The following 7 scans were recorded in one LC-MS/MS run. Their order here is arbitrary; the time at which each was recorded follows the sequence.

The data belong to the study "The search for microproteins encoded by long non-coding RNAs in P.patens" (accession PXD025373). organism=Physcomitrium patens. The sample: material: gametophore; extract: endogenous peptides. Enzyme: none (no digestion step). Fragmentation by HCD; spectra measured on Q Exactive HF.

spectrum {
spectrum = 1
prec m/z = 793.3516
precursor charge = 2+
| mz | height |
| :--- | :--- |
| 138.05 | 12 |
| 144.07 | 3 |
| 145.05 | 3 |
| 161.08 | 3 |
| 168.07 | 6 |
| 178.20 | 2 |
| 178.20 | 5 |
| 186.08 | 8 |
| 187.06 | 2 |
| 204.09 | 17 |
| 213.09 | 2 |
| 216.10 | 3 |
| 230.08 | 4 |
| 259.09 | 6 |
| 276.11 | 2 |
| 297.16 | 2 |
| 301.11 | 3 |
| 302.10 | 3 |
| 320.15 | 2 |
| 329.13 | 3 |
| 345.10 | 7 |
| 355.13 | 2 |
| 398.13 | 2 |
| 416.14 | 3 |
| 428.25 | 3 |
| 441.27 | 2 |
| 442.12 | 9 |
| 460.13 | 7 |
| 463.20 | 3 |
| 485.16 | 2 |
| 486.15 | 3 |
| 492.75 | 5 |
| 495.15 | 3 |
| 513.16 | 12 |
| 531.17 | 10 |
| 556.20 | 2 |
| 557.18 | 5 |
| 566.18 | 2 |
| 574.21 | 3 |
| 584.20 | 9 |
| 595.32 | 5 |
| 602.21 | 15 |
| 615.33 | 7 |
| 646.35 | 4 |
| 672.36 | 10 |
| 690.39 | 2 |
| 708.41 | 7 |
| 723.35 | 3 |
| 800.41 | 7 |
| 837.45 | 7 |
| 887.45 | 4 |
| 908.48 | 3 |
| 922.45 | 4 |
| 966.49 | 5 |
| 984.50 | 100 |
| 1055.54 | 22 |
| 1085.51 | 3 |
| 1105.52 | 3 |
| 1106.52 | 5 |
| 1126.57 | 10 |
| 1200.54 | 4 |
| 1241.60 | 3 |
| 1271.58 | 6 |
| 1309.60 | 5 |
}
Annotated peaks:
| m/z | ion |
|---|---|
| 216.10 | SGA internal |
| 230.08 | b3 |
| 259.09 | y2-H2O |
| 302.10 | DDA internal |
| 345.10 | b4 |
| 442.12 | b5-H2O |
| 460.13 | b5 |
| 492.75 | y10^2 |
| 513.16 | b6-H2O |
| 531.17 | b6 |
| 574.21 | a7 |
| 584.20 | b7-H2O |
| 602.21 | b7 |
| 615.33 | y5 |
| 672.36 | y6 |
| 800.41 | y8 |
| 887.45 | y9 |
| 966.49 | y10-H2O |
| 984.50 | y10 |
| 1055.54 | y11 |
| 1126.57 | y12 |
| 1241.60 | y13 |
| 1309.60 | b15 |
Proposed sequence: GGDDDAAPSGAGPKIEE
Confidence in the match: confident, 99%
Eluted at 21.6 min

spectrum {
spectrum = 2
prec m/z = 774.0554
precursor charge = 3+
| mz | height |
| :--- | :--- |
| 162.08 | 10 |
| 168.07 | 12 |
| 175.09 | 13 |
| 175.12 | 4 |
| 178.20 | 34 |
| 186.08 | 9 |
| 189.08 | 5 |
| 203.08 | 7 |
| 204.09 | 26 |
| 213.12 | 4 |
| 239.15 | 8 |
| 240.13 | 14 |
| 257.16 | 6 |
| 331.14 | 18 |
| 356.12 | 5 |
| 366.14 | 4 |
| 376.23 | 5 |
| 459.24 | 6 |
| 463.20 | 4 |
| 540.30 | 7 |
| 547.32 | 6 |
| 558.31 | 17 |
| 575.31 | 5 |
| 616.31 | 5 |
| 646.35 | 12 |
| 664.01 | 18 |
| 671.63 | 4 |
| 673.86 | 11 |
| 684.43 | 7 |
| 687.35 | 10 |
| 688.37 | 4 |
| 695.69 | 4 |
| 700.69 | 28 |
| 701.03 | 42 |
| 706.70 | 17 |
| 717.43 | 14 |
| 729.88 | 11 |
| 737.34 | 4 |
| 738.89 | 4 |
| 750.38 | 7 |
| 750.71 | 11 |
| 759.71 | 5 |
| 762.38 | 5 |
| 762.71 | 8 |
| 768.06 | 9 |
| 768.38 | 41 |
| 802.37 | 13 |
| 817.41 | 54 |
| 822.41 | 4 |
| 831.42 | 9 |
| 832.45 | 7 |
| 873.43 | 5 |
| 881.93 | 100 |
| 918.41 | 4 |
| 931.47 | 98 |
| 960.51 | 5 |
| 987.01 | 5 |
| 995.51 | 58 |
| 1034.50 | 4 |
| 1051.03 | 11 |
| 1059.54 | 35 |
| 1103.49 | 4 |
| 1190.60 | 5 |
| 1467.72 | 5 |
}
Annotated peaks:
| m/z | ion |
|---|---|
| 175.09 | a2 |
| 175.12 | y1 |
| 203.08 | b2 |
| 257.16 | QK internal |
| 331.14 | b3 |
| 459.24 | b4 |
| 540.30 | b5-H2O |
| 547.32 | y5 |
| 558.31 | b5 |
| 664.01 | y18^3 |
| 673.86 | y12^2 |
| 687.35 | b6 |
| 706.70 | y19^3 |
| 717.43 | y7 |
| 750.38 | y20^3 |
| 750.71 | y20^3+i |
| 768.06 | p-H2O^3 |
| 768.38 | p-NH3^3 |
| 802.37 | b14^2 |
| 817.41 | y15^2 |
| 832.45 | y8 |
| 881.93 | y16^2 |
| 931.47 | y17^2 |
| 960.51 | y9 |
| 987.01 | y18-NH3^2 |
| 995.51 | y18^2 |
| 1051.03 | y19-NH3^2 |
| 1059.54 | y19^2 |
| 1190.60 | y11 |
Proposed sequence: AMQKVEGTERETQDAVTTGIR
Confidence in the match: confident, 99%
Eluted at 27.7 min

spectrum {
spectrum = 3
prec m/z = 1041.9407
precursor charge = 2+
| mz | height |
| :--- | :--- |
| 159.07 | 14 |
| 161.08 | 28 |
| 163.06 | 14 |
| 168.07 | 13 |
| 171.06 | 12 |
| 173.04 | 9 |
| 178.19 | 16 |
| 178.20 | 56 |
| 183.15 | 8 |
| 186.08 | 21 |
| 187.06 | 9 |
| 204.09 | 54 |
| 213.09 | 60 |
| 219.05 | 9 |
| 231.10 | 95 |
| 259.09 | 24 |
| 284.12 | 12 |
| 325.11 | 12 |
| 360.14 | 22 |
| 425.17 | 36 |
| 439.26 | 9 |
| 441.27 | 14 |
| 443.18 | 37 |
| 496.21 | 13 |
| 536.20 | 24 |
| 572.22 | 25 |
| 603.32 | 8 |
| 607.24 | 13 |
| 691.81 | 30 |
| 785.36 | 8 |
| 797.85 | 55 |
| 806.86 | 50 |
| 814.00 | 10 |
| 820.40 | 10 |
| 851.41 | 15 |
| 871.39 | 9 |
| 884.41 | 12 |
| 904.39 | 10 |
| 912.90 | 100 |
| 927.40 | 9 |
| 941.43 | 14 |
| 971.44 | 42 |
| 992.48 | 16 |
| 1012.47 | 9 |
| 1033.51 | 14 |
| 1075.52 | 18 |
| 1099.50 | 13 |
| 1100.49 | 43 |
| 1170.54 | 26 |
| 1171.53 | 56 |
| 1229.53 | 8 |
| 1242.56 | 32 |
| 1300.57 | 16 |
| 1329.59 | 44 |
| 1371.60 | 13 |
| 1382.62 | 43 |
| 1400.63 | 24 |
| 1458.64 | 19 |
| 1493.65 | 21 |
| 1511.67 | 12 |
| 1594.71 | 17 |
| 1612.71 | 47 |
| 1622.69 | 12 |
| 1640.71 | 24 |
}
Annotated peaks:
| m/z | ion |
|---|---|
| 213.09 | y2-H2O |
| 231.10 | y2 |
| 259.09 | b2 |
| 284.12 | PDA internal |
| 425.17 | y4-H2O |
| 443.18 | y4 |
| 496.21 | PDPDA internal |
| 572.22 | y5 |
| 691.81 | y14-H2O^2 |
| 797.85 | y16-H2O^2 |
| 806.86 | y16^2 |
| 884.41 | y8 |
| 904.39 | y18-NH3^2 |
| 912.90 | y18^2 |
| 971.44 | y9 |
| 1100.49 | y10 |
| 1171.53 | y11 |
| 1242.56 | y12 |
| 1329.59 | y13 |
| 1382.62 | y14-H2O |
| 1400.63 | y14 |
| 1493.65 | b15-H2O |
| 1511.67 | b15 |
| 1594.71 | y16-H2O |
| 1612.71 | y16 |
| 1622.69 | b16-H2O |
| 1640.71 | b16 |
Proposed sequence: EEPDPDASAAESGRVEPDPD
Confidence in the match: confident, 99%
Eluted at 25.2 min

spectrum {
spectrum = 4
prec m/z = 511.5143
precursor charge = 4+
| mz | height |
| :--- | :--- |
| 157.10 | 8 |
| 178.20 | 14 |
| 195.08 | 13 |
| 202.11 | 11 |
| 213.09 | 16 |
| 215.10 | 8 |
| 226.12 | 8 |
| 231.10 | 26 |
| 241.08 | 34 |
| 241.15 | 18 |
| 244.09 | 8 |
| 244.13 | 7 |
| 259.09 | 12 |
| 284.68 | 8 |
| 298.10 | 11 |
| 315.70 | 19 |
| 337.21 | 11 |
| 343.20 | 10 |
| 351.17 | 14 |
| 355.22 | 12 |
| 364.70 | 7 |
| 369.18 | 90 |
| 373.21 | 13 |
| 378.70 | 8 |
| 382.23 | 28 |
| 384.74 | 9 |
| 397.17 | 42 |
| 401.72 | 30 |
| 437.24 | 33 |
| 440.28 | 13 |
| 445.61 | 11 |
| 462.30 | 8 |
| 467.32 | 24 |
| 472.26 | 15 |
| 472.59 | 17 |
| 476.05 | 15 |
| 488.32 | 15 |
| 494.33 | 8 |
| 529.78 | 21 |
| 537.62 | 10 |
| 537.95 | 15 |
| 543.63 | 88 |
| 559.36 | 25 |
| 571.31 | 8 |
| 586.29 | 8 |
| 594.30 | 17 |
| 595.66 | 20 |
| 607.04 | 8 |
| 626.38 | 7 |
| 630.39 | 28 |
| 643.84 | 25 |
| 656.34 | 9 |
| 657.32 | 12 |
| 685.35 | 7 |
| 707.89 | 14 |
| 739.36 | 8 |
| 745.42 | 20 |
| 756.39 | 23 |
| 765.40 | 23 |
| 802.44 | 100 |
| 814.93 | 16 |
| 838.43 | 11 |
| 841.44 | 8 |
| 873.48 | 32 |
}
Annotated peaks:
| m/z | ion |
|---|---|
| 157.10 | GV internal |
| 215.10 | VD internal |
| 231.10 | a2 |
| 241.08 | b2-H2O |
| 244.09 | EN internal |
| 244.13 | DK internal |
| 259.09 | b2 |
| 298.10 | b3-H2O |
| 315.70 | y6^2 |
| 343.20 | VDK internal |
| 364.70 | y7-NH3^2 |
| 373.21 | y7^2 |
| 397.17 | b4-H2O |
| 401.72 | y8^2 |
| 437.24 | y9^2 |
| 472.26 | y14^3 |
| 472.59 | y14^3+i |
| 488.32 | y4 |
| 529.78 | y11^2 |
| 543.63 | y16^3 |
| 559.36 | y5 |
| 594.30 | y12^2 |
| 595.66 | y18^3 |
| 630.39 | y6 |
| 643.84 | y13^2 |
| 707.89 | y14^2 |
| 739.36 | b7-H2O |
| 745.42 | y7 |
| 756.39 | y15-H2O^2 |
| 765.40 | y15^2 |
| 802.44 | y8 |
| 814.93 | y16^2 |
| 838.43 | b8-H2O |
| 873.48 | y9 |
Proposed sequence: EEGVVDKVENAAGDAANKVK
Confidence in the match: confident, 99%
Eluted at 44.6 min

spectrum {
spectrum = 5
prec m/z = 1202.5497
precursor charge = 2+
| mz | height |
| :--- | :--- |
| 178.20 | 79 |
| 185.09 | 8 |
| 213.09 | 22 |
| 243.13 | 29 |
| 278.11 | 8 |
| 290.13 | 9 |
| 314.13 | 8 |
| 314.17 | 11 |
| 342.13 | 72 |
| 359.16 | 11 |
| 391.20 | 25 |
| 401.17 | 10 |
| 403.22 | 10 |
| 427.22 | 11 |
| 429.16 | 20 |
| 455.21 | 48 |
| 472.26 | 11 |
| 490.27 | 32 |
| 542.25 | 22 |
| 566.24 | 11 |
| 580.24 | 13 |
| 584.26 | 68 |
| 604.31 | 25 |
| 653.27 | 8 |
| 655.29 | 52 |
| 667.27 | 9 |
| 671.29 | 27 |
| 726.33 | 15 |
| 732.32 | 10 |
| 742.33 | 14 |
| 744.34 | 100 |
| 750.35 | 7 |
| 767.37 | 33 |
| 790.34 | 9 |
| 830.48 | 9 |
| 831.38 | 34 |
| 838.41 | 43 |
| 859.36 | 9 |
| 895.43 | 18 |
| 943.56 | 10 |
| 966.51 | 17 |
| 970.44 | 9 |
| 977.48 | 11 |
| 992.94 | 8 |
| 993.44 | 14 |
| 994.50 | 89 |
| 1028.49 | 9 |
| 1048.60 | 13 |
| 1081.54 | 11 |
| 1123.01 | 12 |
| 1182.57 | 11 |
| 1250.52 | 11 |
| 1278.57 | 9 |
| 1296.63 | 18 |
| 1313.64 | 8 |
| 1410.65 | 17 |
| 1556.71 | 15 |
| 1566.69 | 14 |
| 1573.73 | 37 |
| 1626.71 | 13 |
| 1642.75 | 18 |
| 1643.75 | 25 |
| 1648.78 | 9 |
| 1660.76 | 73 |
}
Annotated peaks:
| m/z | ion |
|---|---|
| 185.09 | SP internal |
| 213.09 | PD internal |
| 243.13 | EL internal |
| 278.11 | NY internal |
| 290.13 | y3 |
| 314.17 | LEA internal |
| 342.13 | PDE internal |
| 391.20 | b3 |
| 403.22 | y4 |
| 429.16 | SPDE internal |
| 455.21 | PDEL internal |
| 472.26 | b4-H2O |
| 490.27 | b4 |
| 584.26 | PDELE internal |
| 604.31 | b5 |
| 655.29 | PDELEA internal |
| 726.33 | y7-H2O |
| 744.34 | y7 |
| 750.35 | b6-NH3 |
| 767.37 | b6 |
| 831.38 | y8 |
| 838.41 | b7 |
| 895.43 | b8 |
| 966.51 | a9 |
| 977.48 | b9-NH3 |
| 992.94 | b18-NH3^2 |
| 993.44 | b18-NH3^2+i |
| 994.50 | b9 |
| 1081.54 | b10 |
| 1182.57 | b11 |
| 1296.63 | b12 |
| 1556.71 | b14-NH3 |
| 1566.69 | y15 |
| 1573.73 | b14 |
| 1642.75 | b15-H2O |
| 1643.75 | b15-NH3 |
| 1660.76 | b15 |
Proposed sequence: FDKVNYAGVSTNNYSPDELEAA
Confidence in the match: confident, 99%
Eluted at 50.7 min

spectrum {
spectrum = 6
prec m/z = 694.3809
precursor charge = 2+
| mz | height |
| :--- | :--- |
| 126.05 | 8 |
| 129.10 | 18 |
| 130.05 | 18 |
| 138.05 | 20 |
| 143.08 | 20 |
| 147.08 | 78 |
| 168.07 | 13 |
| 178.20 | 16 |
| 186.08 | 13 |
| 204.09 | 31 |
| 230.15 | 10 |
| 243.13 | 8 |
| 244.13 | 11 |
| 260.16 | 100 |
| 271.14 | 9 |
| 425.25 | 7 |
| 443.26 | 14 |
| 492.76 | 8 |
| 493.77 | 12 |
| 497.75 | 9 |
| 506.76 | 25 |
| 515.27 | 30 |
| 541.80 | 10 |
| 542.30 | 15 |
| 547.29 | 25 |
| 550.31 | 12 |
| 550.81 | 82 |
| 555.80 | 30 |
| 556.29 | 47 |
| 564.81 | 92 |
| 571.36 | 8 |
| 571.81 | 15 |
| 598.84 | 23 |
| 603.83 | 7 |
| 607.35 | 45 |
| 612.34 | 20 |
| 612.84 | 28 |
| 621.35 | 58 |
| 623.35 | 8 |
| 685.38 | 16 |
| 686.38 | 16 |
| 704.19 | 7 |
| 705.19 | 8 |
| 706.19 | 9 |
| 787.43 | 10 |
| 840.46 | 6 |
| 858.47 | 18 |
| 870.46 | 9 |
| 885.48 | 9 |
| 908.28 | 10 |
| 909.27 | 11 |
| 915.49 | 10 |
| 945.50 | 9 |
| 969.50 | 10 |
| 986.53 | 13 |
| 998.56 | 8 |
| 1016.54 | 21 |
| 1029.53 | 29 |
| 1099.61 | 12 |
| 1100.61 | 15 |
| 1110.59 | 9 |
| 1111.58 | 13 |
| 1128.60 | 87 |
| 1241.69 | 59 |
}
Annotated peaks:
| m/z | ion |
|---|---|
| 130.05 | y1-NH3 |
| 143.08 | b2 |
| 147.08 | y1 |
| 230.15 | TK internal |
| 243.13 | y2-NH3 |
| 244.13 | b3 |
| 260.16 | y2 |
| 271.14 | GNV internal |
| 425.25 | b5-H2O |
| 443.26 | b5 |
| 506.76 | b11-NH3^2 |
| 515.27 | b11^2 |
| 555.80 | b12-H2O^2 |
| 556.29 | b12-NH3^2 |
| 564.81 | b12^2 |
| 571.36 | b6 |
| 612.34 | b13-H2O^2 |
| 612.84 | b13-NH3^2 |
| 621.35 | b13^2 |
| 623.35 | y12^2 |
| 685.38 | p-H2O^2 |
| 787.43 | b8 |
| 840.46 | b9-H2O |
| 858.47 | b9 |
| 915.49 | b10 |
| 945.50 | y9 |
| 1016.54 | y10 |
| 1029.53 | b11 |
| 1100.61 | a12 |
| 1110.59 | b12-H2O |
| 1111.58 | b12-NH3 |
| 1128.60 | b12 |
| 1241.69 | b13 |
Proposed sequence: AATKAKDTAGNVLQ
Confidence in the match: confident, 99%
Eluted at 13.8 min

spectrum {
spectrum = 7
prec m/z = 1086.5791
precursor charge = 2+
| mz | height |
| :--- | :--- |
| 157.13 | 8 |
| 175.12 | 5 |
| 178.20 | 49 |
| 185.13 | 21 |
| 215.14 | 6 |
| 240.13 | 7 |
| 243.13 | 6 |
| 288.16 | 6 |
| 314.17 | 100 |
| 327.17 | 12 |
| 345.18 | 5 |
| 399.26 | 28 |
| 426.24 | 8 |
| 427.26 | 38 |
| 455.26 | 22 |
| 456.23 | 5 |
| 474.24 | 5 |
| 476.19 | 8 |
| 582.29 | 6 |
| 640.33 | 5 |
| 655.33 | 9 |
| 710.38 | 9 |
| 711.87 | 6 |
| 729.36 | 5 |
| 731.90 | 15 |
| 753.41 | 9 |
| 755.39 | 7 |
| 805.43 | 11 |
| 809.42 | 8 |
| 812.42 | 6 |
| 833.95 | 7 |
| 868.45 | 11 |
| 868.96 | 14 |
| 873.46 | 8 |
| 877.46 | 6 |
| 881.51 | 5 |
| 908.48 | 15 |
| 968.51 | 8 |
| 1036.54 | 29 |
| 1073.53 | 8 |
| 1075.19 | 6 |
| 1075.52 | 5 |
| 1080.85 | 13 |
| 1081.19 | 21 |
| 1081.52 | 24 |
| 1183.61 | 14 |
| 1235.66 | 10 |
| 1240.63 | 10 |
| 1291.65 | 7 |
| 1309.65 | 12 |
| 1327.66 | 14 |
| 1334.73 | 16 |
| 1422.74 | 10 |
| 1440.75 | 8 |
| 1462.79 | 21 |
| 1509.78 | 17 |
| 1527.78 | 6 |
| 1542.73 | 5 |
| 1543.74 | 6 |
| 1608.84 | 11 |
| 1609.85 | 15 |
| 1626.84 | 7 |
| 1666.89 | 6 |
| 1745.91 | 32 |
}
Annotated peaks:
| m/z | ion |
|---|---|
| 157.13 | a2 |
| 185.13 | b2 |
| 215.14 | EI-CO internal |
| 240.13 | PAA internal |
| 243.13 | EI internal |
| 288.16 | y3-H2O |
| 314.17 | b3 |
| 327.17 | PTQ internal |
| 345.18 | GSLS internal |
| 399.26 | a4 |
| 427.26 | b4 |
| 455.26 | PTQK internal |
| 582.29 | PAADVQ internal |
| 710.38 | y7 |
| 731.90 | b14^2 |
| 753.41 | b7 |
| 805.43 | b15^2 |
| 833.95 | b16^2 |
| 868.45 | b17-H2O^2 |
| 868.96 | b17-H2O^2+i |
| 873.46 | y17^2 |
| 877.46 | b17^2 |
| 881.51 | b8 |
| 968.51 | b19-H2O^2 |
| 1235.66 | b12 |
| 1291.65 | y13 |
| 1334.73 | b13 |
| 1462.79 | b14 |
| 1609.85 | b15 |
| 1666.89 | b16 |
| 1745.91 | y17 |
Proposed sequence: IAEIPTQKPAADVQFGSLSVT
Confidence in the match: confident, 99%
Eluted at 57.4 min